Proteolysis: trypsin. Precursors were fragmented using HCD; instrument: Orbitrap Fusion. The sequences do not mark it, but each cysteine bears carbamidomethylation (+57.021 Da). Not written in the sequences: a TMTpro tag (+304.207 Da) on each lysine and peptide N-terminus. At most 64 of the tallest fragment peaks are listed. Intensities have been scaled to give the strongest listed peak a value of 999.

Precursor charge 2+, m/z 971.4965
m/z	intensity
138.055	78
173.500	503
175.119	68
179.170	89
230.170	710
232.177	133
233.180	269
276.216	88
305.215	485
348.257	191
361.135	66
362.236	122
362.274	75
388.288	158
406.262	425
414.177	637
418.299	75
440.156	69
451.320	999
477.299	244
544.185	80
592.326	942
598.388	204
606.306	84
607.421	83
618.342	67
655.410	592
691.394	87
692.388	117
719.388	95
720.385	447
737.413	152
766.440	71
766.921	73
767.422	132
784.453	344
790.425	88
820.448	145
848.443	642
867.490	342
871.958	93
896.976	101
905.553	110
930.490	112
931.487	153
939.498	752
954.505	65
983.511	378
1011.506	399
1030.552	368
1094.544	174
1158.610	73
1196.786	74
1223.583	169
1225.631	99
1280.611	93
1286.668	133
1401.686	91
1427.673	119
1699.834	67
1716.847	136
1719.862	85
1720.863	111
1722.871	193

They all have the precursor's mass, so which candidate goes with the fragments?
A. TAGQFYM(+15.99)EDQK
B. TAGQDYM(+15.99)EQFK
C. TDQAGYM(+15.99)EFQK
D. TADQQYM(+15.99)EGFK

D = TADQQYM(+15.99)EGFK. Compare the matched b and y ions: 4 for A, 5 for B, 3 for C and 12 for D.

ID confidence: very high, 99%
Marked peaks: 451.320 is y1, 598.388 is y2, 655.410 is y3, 784.453 is y4, 931.487 is y5, 1094.544 is y6, 406.262 is b1, 477.299 is b2, 592.326 is b3, 720.385 is b4, 848.443 is b5, 1011.506 is b6, 766.440 is y4-H2O, 767.422 is y4-NH3, 867.490 is y5-CH4SO, 1030.552 is y6-CH4SO, 1158.610 is y7-CH4SO, 1286.668 is y8-CH4SO, 1223.583 is b8-CH4SO, 1280.611 is b9-CH4SO, 1427.673 is b10-CH4SO, 692.388 is a4, 820.448 is a5, 983.511 is a6, 939.498 is prec-CH4SO++, 305.215 is tag ion